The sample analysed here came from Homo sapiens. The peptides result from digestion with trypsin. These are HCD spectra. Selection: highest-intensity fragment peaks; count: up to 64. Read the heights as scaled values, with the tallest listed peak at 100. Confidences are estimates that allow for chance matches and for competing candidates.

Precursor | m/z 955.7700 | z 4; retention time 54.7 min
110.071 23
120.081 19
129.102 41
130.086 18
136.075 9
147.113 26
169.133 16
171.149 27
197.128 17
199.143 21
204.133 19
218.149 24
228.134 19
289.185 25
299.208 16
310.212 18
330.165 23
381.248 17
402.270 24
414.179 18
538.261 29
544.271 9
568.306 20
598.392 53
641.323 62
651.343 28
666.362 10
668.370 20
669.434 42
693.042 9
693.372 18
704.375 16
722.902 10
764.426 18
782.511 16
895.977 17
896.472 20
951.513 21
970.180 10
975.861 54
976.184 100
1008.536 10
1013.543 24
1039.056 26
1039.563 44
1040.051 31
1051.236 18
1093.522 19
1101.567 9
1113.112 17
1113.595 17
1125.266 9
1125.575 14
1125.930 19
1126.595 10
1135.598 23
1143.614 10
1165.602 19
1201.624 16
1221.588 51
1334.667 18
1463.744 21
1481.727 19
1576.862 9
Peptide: LGGVNNILLPQGRPPVFQ(deam)QPVIFLGADVTHPPAGDGK
How sure: very low
Next best: LGGVNNILLPQGRPPVFQQ(deam)PVIFLGADVTHPPAGDGK [very low]; LGGVNNILLPQ(deam)GRPPVFQQPVIFLGADVTHPPAGDGK [very low]
Neutral mass: 3819.051 Da
Fragment assignments, taking the likeliest candidate:
110.071 23 immonium H
120.081 19 immonium F
129.102 41 y1-H2O+
130.086 18 y1-NH3+
136.075 9 ?
147.113 26 y1+
169.133 16 ?
171.149 27 ?
197.128 17 ?
199.143 21 ?
204.133 19 y2+
218.149 24 ?
228.134 19 b3+
289.185 25 ?
299.208 16 ?
310.212 18 int. PVI
330.165 23 ?
381.248 17 ?
402.270 24 ?
414.179 18 ?
538.261 29 b6-NH3+
544.271 9 y6+
568.306 20 ?
598.392 53 ?
641.323 62 y7+
651.343 28 b7-NH3+
666.362 10 ?
668.370 20 b7+
669.434 42 ?
693.042 9 ?
693.372 18 ?
704.375 16 ?
722.902 10 ?
764.426 18 b8-NH3+
782.511 16 ?
895.977 17 y18++
896.472 20 y18++ 13C
951.513 21 prec-NH3++++
970.180 10 ?
975.861 54 ?
976.184 100 y28+++
1008.536 10 ?
1013.543 24 ?
1039.056 26 ?
1039.563 44 ?
1040.051 31 ?
1051.236 18 ?
1093.522 19 y11+
1101.567 9 ?
1113.112 17 ?
1113.595 17 ?
1125.266 9 b32+++
1125.575 14 ?
1125.930 19 ?
1126.595 10 ?
1135.598 23 ?
1143.614 10 ?
1165.602 19 ?
1201.624 16 ?
1221.588 51 y13+
1334.667 18 y14+
1463.744 21 y28++
1481.727 19 y15+
1576.862 9 y30++